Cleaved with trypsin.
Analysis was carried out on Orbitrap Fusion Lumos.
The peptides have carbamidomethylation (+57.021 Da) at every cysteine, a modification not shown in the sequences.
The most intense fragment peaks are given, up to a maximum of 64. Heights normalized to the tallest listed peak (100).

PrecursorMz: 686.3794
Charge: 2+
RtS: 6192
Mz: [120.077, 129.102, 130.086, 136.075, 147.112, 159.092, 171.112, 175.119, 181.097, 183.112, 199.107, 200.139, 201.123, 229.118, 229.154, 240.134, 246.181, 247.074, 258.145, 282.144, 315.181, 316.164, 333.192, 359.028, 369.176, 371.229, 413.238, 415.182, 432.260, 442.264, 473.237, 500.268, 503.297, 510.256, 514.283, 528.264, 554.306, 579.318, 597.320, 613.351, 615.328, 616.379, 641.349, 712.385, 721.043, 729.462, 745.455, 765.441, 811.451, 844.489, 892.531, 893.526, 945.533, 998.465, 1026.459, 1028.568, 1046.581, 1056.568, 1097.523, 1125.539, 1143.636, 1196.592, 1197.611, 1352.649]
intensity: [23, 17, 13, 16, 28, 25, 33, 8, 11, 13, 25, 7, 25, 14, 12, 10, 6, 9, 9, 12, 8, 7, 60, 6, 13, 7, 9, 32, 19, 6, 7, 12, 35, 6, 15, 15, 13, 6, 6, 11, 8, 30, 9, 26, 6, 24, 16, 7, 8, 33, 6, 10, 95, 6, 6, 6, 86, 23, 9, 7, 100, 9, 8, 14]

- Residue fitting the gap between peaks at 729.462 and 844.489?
  Gap: 115.027 | Match: aspartate (D) | Residue mass: 115.027

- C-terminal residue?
  K, lysine.

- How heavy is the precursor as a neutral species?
  1370.744 Da, which is the difference m/z − 1.00728 multiplied by 2.

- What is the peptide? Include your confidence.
  LDPTTDILAVWK (0.99)

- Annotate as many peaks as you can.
  129.102 is y1-H2O; 130.086 is y1-NH3; 147.112 is y1; 159.092 is imm. W; 171.112 is internal AV; 181.097 is internal PT-H2O; 199.107 is internal PT; 201.123 is a2; 229.118 is b2; 315.181 is y2-H2O; 316.164 is y2-NH3; 333.192 is y2; 413.238 is internal DILA; 415.182 is internal DPTT; 432.260 is y3; 500.268 is a5; 503.297 is y4; 510.256 is b5-H2O; 528.264 is b5; 616.379 is y5; 641.349 is internal PTTDIL; 729.462 is y6; 844.489 is y7; 945.533 is y8; 1028.568 is y9-H2O; 1046.581 is y9; 1143.636 is y10

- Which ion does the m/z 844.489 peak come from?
  The peak at m/z 844.489 comes from y7, that is, the last 7 residues (DILAVWK), charge 1+.